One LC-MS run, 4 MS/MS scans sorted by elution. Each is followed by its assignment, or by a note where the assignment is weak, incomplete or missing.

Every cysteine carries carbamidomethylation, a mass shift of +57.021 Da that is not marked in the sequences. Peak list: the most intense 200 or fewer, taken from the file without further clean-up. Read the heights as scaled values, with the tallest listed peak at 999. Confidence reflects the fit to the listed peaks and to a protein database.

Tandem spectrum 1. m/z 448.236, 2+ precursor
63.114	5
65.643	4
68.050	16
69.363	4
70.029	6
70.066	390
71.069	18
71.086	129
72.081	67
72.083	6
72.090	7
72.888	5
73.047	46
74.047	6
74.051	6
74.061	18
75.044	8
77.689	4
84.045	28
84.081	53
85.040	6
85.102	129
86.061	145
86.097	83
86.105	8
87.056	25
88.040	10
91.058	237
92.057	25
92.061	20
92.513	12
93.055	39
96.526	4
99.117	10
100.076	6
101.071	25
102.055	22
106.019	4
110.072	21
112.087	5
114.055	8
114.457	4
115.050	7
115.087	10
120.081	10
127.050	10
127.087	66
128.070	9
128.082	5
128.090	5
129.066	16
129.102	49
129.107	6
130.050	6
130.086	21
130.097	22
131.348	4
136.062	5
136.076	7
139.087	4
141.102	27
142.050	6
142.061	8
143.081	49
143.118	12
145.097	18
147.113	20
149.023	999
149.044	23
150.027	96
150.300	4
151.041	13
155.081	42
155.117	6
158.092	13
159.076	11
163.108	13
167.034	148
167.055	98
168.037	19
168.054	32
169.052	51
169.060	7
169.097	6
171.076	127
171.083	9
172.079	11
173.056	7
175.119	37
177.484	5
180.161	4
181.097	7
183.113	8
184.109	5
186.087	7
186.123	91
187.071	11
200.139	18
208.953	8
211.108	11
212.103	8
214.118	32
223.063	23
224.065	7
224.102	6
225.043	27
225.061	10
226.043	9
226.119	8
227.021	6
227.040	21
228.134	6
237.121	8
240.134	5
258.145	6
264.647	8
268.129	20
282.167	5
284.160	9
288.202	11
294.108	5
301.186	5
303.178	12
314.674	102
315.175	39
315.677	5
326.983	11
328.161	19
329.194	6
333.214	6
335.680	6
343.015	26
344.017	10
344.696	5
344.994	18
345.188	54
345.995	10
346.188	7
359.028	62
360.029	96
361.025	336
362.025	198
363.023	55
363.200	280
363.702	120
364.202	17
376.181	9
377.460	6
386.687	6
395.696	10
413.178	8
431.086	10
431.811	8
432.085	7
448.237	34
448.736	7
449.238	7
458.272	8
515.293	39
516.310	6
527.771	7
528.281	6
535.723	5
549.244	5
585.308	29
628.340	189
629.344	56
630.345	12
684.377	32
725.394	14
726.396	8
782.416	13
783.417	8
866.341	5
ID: unassigned

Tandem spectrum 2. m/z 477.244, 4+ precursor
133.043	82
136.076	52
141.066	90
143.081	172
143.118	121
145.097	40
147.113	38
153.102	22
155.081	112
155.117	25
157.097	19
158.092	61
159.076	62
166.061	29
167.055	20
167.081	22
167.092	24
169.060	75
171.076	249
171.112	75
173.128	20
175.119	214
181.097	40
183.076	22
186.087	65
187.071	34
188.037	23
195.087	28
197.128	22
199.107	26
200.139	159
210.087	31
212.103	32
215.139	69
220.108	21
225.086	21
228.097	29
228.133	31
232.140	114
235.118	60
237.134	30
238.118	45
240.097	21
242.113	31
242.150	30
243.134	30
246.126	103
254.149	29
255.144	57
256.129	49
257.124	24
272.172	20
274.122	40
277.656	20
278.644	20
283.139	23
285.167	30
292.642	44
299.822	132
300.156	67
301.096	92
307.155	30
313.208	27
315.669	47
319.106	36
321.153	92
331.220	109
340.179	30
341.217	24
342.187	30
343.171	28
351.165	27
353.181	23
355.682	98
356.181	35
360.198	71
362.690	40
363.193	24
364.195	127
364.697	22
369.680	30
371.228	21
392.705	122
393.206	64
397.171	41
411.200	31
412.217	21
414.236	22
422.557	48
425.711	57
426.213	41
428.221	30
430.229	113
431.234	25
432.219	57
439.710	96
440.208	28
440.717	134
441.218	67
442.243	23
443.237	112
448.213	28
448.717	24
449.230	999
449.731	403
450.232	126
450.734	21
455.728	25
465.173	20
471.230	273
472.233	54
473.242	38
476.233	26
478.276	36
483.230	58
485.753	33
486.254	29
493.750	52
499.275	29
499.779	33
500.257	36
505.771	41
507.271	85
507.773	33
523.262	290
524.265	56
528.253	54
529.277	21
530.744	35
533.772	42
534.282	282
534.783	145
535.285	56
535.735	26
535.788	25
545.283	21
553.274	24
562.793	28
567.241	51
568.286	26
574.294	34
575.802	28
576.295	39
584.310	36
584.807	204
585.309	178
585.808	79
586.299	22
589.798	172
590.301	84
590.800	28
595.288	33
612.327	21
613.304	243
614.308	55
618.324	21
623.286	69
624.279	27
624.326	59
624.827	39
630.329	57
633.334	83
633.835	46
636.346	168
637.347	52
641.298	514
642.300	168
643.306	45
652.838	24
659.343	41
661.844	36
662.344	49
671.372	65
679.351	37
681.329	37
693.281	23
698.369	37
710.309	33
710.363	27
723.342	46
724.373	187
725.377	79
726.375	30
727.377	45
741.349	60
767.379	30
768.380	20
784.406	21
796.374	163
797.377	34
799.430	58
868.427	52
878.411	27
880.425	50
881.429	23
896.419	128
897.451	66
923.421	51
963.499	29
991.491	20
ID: unknown

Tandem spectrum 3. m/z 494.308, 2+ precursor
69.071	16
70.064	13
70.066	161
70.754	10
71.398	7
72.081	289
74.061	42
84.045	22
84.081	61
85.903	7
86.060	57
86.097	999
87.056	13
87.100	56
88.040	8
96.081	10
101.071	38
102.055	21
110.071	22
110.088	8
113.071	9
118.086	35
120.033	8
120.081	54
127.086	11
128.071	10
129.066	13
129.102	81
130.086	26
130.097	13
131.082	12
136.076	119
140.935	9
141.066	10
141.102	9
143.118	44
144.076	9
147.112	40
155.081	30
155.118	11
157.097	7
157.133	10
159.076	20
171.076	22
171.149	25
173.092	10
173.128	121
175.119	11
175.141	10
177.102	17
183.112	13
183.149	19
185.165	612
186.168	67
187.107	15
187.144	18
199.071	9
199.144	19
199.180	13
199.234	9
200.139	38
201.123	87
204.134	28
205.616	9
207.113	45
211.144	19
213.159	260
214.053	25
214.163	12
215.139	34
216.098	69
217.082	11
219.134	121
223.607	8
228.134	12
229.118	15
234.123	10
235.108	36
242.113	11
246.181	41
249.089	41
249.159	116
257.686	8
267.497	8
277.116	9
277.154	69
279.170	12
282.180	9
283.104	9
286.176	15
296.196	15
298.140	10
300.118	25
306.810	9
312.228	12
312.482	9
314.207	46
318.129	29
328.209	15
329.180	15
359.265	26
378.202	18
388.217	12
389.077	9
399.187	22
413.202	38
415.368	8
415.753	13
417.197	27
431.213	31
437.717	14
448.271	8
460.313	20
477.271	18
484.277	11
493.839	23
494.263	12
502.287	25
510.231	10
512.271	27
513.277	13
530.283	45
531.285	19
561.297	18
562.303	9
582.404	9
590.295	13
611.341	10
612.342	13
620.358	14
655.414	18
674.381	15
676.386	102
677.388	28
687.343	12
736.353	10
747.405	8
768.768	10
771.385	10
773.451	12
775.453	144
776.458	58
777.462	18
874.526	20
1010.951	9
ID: IVVSETLVK, probability 99%
Bonds covered: 7 of 8 | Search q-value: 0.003 | Cleavage: one end was not made by the enzyme
Peaks accounted for: 147.11 (y1+), 246.18 (y2+), 359.27 (y3+), 460.31 (y4+), 676.39 (y6+), 775.45 (y7+), 874.53 (y8+), 213.16 (b2+), 312.23 (b3+), 129.10 (y1-H2O+), 130.09 (y1-NH3+), 286.18 (y5-H2O++), 611.34 (b6-H2O+), 185.17 (a2+), 171.15 (int. VV-CO), 187.11 (int. VS), 187.14 (int. TL-CO), 199.07 (int. SE-H2O), 199.14 (int. VV), 215.14 (int. TL), 217.08 (int. SE), 296.20 (int. TLV-H2O), 300.12 (int. SET-H2O), 314.21 (int. TLV), 318.13 (int. SET), 417.20 (int. VSET), 431.21 (int. SETL), 72.08 (imm(V)), 74.06 (imm(T)), 84.05 (imm(E-H2O)), 84.08 (imm(K-NH3)), 86.10 (imm(L/I)), 102.06 (imm(E)), 87.10 (imm(L/I) 13C), 186.17 (a2+ 13C), 214.16 (b2+ 13C), 677.39 (y6+ 13C), 776.46 (y7+ 13C), 777.46 (y7+ 13C2)

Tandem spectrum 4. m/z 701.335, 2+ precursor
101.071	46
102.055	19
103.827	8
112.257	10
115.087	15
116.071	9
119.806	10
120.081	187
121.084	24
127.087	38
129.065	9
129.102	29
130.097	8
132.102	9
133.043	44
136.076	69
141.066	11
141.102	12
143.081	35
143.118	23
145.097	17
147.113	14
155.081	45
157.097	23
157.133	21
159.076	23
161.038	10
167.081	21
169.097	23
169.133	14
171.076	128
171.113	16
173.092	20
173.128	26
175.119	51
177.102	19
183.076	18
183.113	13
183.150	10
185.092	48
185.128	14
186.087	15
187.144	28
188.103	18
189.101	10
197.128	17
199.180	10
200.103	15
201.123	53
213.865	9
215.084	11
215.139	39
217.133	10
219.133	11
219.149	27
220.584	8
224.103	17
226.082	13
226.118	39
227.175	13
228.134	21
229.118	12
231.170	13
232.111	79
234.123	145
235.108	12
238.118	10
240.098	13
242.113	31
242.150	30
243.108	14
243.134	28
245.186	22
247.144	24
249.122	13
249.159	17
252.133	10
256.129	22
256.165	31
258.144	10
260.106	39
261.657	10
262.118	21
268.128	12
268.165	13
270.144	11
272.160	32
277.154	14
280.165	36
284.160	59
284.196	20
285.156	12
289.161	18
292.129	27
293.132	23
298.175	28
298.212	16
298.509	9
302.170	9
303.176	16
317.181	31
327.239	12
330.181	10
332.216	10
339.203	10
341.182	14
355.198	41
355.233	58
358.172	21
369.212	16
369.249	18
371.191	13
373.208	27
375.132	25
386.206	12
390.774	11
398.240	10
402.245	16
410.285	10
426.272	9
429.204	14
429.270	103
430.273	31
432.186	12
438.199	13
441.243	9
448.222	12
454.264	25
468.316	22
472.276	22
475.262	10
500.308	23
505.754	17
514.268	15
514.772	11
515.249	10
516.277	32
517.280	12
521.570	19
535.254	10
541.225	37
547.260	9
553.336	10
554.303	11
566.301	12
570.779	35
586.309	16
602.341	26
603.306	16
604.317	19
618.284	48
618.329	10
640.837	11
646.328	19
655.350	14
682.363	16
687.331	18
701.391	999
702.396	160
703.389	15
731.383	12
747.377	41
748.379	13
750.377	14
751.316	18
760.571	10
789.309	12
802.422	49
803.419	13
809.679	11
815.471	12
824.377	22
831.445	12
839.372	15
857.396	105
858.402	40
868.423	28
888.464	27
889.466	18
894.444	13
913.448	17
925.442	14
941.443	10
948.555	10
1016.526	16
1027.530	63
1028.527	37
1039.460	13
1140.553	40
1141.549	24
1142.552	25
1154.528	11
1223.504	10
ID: CVDPQAEWIQR, probability 70%
Peaks accounted for: 175.12 (y1+), 303.18 (y2+), 602.34 (y4+), 731.38 (y5+), 802.42 (y6+), 1027.53 (y8+), 514.27 (y8++), 1142.55 (y9+), 260.11 (b2+), 375.13 (b3+), 913.45 (y7-NH3+), 505.75 (y8-NH3++), 133.04 (a1+), 232.11 (a2+), 101.07 (imm(Q)), 102.06 (imm(E)), 514.77 (y8++ 13C), 803.42 (y6+ 13C), 1028.53 (y8+ 13C)

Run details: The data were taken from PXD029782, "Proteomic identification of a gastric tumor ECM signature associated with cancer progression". The analysed material came from Homo sapiens. Conditions of this sample: material: normal distant gastric mucosa ECM (decellularized); clinical group: gastric adenocarcinoma patient. Protein digestion was performed with trypsin. Fragmentation: HCD; instrument: Q Exactive.